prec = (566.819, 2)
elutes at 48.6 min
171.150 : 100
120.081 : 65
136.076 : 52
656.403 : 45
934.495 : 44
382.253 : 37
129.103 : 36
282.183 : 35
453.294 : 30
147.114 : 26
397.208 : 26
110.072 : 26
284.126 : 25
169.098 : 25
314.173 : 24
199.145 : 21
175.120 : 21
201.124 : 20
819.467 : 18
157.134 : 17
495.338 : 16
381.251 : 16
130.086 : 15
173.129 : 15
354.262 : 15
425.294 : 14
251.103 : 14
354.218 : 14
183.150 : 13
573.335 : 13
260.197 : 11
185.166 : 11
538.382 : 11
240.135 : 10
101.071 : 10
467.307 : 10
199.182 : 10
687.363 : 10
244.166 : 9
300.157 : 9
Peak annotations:
mz,ion
147.114,y1
260.197,y2
656.403,y6
819.467,y7
934.495,y8
199.145,b2
314.173,b3
129.103,y1-18
130.086,y1-17
171.150,a2
284.126,int. PAD
300.157,int. ADL
397.208,int. PADL
136.076,Imm-Y
Top hit: VVDYPADLIK (99%)
Calculated mass: 1131.6176 Da
Cleavages seen: 5 of 9
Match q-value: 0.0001
Taxon: Saccharomyces cerevisiae
Observed mass: 1131.623 Da
Stretches of unproven order: P5-L8

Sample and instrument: This one is from Saccharomyces cerevisiae. The sample: material: mitochondria; genotype: fmp40 deletion; method: Orbitrap Exploris 480, DDA positive mode. Enzyme used for proteolysis: trypsin. These are HCD spectra.